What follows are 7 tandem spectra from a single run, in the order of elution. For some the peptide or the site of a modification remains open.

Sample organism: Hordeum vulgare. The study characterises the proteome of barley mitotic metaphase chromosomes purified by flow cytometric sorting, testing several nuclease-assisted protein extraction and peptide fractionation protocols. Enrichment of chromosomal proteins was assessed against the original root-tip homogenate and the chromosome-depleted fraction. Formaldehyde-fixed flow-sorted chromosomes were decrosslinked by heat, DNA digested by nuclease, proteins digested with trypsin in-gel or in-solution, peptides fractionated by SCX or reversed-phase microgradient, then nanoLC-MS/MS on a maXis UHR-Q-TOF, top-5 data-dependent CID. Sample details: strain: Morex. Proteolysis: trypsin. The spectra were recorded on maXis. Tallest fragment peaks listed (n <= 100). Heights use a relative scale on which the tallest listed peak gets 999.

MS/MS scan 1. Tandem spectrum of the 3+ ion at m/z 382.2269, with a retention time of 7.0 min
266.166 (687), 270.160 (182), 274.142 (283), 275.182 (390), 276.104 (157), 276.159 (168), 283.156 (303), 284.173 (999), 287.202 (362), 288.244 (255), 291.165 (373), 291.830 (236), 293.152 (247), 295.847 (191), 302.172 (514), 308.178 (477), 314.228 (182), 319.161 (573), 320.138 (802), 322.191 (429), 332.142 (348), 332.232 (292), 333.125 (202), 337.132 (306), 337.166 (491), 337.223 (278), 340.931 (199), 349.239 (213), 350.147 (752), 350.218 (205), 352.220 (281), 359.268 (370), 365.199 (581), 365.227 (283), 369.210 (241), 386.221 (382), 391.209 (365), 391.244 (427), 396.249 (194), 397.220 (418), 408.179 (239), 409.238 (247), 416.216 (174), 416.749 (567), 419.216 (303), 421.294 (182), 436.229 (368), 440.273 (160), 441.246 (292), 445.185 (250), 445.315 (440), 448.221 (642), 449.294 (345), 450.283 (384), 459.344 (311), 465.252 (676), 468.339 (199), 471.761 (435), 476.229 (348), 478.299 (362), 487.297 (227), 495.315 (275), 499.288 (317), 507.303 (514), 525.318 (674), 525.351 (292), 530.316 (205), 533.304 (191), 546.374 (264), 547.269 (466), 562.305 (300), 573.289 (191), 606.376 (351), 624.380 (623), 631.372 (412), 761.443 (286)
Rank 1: ALQAHVGAIHK
How sure: more likely than not
Explained peaks:
284.173: y2+
416.749: y8++
450.283: y4-H2O+
525.318: y5+
624.380: y6+
761.443: y7+

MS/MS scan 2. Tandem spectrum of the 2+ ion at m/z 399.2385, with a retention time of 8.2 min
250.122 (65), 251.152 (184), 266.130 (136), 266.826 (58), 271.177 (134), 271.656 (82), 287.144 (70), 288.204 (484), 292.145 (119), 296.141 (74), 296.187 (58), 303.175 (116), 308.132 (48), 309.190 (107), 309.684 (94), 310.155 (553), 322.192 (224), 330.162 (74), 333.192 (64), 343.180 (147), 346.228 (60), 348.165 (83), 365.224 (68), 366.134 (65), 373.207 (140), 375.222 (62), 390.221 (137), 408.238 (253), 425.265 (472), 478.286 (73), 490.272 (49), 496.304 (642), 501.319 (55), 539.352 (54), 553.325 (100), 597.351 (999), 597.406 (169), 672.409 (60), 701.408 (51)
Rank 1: SLTAHLR
How sure: more likely than not
Explained peaks:
251.152: int. HL
271.177: y2-NH3+
288.204: y2+
292.145: int. TAH-H2O
303.175: b6-H2O++
310.155: int. TAH
322.192: int. AHL
373.207: b4+
408.238: y3-NH3+
425.265: y3+
496.304: y4+
597.351: y5+

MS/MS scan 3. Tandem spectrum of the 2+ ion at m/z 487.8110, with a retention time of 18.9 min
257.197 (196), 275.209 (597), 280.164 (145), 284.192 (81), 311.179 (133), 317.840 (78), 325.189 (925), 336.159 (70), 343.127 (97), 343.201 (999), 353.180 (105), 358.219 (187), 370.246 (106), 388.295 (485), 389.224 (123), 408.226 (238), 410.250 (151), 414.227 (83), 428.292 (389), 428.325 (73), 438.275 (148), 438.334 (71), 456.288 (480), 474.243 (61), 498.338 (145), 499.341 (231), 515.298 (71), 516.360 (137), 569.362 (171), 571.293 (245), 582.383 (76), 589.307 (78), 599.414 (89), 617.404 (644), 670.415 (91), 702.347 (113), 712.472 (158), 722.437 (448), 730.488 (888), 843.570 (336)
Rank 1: MLLTQIKK
How sure: highly likely
Chemical formula: C44H83N11O11S; Monoisotopic mass: 973.5994 Da; Error: +8.2 ppm; Explained intensity: 62%; From protein: Predicted protein (LOC123452742, F2D621)
Explained peaks:
257.197: y2-H2O+
275.209: y2+
325.189: int. LTQ-H2O
343.201: int. LTQ
358.219: b3+
370.246: int. QIK
388.295: y3+
456.288: int. LLTQ
516.360: y4+
617.404: y5+
712.472: y6-H2O+
730.488: y6+
843.570: y7+

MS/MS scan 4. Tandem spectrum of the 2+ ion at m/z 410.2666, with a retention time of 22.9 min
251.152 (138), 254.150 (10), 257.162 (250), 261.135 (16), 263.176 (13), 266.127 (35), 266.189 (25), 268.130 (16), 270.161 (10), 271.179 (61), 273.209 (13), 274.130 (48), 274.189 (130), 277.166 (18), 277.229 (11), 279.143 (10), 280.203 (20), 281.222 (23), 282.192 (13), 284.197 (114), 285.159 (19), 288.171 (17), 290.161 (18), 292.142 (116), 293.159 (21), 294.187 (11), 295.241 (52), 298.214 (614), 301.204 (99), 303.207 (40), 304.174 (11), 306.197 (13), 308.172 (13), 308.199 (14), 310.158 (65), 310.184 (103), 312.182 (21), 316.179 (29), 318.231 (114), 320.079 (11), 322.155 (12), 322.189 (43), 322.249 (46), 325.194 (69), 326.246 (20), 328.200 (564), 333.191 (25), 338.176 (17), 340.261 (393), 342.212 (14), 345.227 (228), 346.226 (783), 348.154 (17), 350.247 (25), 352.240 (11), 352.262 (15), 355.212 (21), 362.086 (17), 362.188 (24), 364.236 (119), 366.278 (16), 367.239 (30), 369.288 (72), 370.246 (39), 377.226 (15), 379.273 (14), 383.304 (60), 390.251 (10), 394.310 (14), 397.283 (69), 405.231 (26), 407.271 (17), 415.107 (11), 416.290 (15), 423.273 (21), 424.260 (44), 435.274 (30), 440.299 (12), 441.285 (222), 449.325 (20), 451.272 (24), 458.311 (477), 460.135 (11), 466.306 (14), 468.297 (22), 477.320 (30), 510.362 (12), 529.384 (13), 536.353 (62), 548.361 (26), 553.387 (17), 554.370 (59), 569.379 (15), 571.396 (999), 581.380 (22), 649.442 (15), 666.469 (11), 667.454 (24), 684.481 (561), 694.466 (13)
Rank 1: unknown

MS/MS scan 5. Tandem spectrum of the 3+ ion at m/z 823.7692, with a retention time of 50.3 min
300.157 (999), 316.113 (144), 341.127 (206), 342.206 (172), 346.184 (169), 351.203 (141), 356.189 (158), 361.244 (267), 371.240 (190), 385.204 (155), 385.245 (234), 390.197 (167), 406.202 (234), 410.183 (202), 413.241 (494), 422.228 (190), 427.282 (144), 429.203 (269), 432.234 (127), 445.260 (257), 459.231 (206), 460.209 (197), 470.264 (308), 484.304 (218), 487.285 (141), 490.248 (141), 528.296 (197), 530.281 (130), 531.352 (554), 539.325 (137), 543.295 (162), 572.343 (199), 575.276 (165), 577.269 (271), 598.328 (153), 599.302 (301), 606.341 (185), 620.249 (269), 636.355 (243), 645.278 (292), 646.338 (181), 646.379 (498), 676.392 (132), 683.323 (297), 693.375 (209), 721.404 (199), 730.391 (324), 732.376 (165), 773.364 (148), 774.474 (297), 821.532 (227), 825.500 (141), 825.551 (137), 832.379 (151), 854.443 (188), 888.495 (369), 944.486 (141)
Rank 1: IGELGEGHNQFWVLDKDGLITK
How sure: highly likely
Chemical formula: C112H173N29O34; Monoisotopic mass: 2468.2700 Da; Error: +6.4 ppm; Explained intensity: 34%; From protein: Malic enzyme (LOC123433416, A0A8I6WSL2)
Explained peaks:
300.157: b3+
361.244: y3+
385.245: a4+
413.241: b4+
429.203: int. ELGE
445.260: y8++
470.264: b5+
531.352: y5+
599.302: b6+
646.379: y6+
774.474: y7+

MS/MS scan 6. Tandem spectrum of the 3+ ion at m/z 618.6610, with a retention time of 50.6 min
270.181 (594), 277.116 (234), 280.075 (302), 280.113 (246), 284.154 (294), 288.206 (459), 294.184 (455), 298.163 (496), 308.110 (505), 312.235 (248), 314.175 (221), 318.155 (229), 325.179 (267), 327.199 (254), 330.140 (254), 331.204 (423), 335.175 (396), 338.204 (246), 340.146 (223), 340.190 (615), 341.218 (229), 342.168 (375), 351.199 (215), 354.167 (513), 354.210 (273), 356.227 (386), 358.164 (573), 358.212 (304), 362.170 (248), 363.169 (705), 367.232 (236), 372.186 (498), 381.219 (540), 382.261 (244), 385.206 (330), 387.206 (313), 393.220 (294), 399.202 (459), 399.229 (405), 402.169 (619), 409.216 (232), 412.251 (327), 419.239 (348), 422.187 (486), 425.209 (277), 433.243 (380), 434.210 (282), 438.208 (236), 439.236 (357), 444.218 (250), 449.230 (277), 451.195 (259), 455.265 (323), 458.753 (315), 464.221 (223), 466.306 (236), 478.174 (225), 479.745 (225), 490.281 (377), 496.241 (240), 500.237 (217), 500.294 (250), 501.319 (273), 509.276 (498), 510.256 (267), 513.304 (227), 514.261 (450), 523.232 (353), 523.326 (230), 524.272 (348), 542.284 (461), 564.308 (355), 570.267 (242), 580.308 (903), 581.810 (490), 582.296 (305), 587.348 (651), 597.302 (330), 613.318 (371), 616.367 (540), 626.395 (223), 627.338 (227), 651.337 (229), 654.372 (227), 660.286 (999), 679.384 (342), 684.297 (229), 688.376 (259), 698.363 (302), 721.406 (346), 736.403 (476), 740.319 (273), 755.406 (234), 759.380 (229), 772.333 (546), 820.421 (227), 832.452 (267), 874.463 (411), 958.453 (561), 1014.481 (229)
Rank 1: AVVEELAALGAAVHTC[Carbamidomethyl]SR
How sure: about even
Explained peaks:
270.181: b3+
381.219: b4-H2O+
399.229: b4+
422.187: y3+
510.256: b5-H2O+
523.232: y4+
660.286: y5+
958.453: y9+

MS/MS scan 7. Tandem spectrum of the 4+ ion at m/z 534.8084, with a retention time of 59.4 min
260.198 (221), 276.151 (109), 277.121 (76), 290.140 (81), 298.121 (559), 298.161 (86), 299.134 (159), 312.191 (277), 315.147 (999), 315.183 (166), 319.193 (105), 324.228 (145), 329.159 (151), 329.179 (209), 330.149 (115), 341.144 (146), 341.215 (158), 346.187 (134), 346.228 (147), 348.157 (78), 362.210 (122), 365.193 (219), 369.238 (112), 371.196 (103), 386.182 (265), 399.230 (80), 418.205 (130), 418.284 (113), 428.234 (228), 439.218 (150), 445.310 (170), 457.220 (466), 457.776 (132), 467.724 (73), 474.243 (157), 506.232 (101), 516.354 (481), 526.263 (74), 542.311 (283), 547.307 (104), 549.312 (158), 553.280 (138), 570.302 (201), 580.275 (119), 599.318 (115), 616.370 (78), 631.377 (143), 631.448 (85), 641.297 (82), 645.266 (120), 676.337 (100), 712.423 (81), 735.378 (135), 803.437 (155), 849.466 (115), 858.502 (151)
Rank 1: AAWQIFTPLLHNIDAGKLK
How sure: highly likely
Chemical formula: C101H158N26O25; Monoisotopic mass: 2135.1891 Da; Error: +7.2 ppm; Explained intensity: 34%
Explained peaks:
260.198: y2+
312.191: int. TPL
324.228: int. PLL
329.159: b3+
365.193: int. LHN
386.182: int. AWQ
445.310: y4+
457.220: b4+
516.354: y5+
542.311: a5+
553.280: b5-NH3+
570.302: b5+
631.377: y6+
858.502: y8+